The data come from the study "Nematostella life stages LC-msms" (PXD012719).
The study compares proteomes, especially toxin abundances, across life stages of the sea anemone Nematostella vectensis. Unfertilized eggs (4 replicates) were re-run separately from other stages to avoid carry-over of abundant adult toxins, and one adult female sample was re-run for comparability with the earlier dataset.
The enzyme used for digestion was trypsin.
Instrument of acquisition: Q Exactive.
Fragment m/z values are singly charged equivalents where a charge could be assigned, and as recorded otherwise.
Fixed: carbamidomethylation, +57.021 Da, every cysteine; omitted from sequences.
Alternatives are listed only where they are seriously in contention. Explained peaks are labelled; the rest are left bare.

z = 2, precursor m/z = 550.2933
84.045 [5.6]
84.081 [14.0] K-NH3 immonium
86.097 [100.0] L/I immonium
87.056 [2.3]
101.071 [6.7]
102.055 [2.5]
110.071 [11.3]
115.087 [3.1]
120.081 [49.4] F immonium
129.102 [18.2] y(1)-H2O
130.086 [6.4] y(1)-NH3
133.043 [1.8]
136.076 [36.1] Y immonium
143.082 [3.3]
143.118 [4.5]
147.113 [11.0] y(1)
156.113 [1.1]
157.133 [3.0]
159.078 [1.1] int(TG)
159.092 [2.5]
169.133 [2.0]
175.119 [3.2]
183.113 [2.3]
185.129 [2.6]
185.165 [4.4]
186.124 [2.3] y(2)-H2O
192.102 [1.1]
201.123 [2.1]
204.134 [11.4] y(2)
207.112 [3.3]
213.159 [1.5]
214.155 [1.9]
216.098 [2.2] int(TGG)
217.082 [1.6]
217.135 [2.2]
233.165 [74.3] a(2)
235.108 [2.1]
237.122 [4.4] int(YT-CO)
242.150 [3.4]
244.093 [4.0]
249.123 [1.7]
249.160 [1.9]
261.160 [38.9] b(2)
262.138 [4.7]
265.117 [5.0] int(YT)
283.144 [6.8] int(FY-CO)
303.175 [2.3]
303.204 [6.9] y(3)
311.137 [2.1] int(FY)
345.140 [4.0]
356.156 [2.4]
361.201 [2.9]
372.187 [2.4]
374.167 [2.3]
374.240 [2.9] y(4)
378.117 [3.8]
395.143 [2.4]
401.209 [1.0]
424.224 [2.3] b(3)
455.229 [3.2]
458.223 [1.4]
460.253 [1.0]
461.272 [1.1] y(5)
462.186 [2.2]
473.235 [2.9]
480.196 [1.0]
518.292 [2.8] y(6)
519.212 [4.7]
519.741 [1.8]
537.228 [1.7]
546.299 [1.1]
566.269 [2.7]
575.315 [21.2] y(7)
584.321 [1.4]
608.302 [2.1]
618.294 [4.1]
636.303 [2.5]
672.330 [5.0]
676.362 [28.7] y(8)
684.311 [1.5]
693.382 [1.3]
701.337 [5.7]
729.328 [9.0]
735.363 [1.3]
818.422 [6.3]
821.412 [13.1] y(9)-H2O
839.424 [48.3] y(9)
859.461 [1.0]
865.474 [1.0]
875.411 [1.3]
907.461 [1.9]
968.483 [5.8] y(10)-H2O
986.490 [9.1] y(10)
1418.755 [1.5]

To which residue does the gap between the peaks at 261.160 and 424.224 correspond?
The residue matching the gap of 163.064 is tyrosine (Y), residue mass 163.063.

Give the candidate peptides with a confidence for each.
IFYTGGSAVGK
How sure: high, 99%
Alternatives: n/a

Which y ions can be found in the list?
y1, y2, y3, y4, y5, y6, y7, y8, y9 and y10.

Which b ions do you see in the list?
b2 and b3.

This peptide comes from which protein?
Aldehyde dehydrogenase domain-containing protein (NEMVEDRAFT_v1g170078, A7SFM8), residues 188 to 198.